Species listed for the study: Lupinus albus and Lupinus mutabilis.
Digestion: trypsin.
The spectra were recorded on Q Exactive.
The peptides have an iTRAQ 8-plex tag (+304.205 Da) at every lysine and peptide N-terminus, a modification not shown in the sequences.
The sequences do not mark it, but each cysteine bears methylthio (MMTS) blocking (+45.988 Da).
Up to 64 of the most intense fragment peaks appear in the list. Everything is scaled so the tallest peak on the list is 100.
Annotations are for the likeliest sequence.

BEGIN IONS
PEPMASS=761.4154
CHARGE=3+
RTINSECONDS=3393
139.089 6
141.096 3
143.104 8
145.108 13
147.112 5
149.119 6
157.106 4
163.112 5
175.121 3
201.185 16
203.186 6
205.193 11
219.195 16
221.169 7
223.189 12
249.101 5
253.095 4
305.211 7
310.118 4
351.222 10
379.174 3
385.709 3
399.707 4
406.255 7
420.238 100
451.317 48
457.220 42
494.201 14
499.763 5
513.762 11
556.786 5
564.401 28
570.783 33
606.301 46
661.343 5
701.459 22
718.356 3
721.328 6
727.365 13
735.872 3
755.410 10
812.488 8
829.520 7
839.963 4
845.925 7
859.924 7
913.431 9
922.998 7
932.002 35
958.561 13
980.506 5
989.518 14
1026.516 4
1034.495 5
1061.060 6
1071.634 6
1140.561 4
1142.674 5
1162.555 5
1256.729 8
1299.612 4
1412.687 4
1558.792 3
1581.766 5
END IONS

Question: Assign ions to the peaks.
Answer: y1 +K 451.32, y2 +I 564.40, y3 +H 701.46, y4 +Q 829.52, y5 +E 958.56, y6 +L 1071.63, y7 +A 1142.67, y8 +N 1256.73, y12++ 839.96, y14++ +PS 932.00, b1 +D 420.24, b4 +PSG 661.34, b5++ +H 399.71, b6 +D 913.43, b6++ 457.22, b7 +I 1026.52, b7++ 513.76, b8 +N 1140.56, b8++ 570.78, b9++ +A 606.30, b11++ +LE 727.37, b12 +Q 1581.77, b13++ +H 859.92, y4-NH3 812.49, y14-H2O++ 923.00, b11-H2O++ 718.36, precursor-H2O+++ 755.41, int(HD) 253.10, int(PSGH) 379.17, int(PSGHD) 494.20, cleaved tag 305.21

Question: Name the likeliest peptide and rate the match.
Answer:
  DPSGHDINALEQHIK - confident

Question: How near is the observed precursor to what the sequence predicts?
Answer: The theoretical value, m/z 761.4165, yields a relative error of -1.4 ppm.

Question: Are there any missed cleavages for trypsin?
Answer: None present.

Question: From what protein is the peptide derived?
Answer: UDP-arabinopyranose mutase (Lalb_Chr04g0255521, A0A6A5MCT0, Lupinus albus), residues 112 to 126; the same sequence is also encoded elsewhere (other genes: 2).